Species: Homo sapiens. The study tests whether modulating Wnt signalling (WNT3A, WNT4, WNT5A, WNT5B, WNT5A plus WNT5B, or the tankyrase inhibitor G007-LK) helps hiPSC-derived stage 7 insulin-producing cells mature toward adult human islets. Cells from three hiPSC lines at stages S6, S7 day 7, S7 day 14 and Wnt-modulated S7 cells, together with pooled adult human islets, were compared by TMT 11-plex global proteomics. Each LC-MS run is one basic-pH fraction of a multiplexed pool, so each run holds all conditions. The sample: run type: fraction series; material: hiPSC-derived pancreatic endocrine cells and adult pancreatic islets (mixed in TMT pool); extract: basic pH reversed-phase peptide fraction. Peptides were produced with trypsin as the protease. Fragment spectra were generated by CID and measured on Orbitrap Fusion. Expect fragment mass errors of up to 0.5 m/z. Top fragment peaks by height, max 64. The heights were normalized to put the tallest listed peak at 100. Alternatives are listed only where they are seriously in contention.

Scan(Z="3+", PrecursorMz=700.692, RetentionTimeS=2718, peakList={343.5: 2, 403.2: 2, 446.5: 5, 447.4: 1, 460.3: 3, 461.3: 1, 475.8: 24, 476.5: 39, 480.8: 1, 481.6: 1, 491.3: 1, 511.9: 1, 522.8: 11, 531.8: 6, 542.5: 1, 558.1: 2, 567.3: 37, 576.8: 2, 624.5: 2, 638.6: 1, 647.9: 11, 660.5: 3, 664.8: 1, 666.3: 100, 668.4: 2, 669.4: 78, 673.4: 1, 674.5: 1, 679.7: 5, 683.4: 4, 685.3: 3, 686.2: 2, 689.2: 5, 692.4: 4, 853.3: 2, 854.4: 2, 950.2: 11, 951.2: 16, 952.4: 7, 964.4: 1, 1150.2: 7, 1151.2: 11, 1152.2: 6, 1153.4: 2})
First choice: (tmt)-ALQDM(ox)SSTAPPAPQPSTR
Confidence in the match: 90%
Molecular formula: C85[13C]4H147N24[15N]O31S | Share of listed intensity explained: 10% | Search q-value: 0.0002 | Species: Homo sapiens | Precursor neutral mass: 2099.054 Da | Order taken from the database: A1-A9, P11-A12, P13-Q14, P15-R18
Ion assignments:
475.8,y9++
950.2,y9
685.3,y6
460.3,y4
624.5,b10++